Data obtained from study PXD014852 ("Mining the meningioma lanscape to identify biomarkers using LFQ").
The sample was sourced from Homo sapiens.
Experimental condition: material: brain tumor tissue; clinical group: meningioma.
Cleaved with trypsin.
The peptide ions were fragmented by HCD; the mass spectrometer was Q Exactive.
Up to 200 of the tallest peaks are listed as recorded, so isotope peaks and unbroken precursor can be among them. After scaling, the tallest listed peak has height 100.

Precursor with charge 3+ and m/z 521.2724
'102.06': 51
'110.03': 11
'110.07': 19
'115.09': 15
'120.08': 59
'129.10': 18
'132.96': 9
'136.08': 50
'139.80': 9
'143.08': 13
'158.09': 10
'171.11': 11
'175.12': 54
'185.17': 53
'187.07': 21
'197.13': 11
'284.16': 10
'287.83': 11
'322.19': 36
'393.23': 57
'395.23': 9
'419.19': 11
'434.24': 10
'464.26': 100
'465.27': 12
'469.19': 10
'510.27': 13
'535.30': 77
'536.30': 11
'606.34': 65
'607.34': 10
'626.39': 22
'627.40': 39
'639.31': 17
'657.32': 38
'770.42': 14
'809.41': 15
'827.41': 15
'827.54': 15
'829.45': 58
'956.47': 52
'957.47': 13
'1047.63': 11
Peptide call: ELREELGEAAAAFR
Conf.: 99%
Competing matches: -
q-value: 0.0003; Precursor neutral mass: 1560.795 Da
Marked peaks: y1 175.12, y2 322.19, y3 393.23, y4 464.26, y5 535.30, y6 606.34, b5 657.32, b6 770.42, b7 827.41, b8 956.47, y1-NH3 158.09, b4-H2O 510.27, b5-H2O 639.31, b7-H2O 809.41, a1 102.06, int. AA-CO 115.09, int. AA 143.08, int. LG 171.11, int. GE 187.07, immonium F 120.08, y4 M+1 465.27, y5 M+1 536.30, b8 M+1 957.47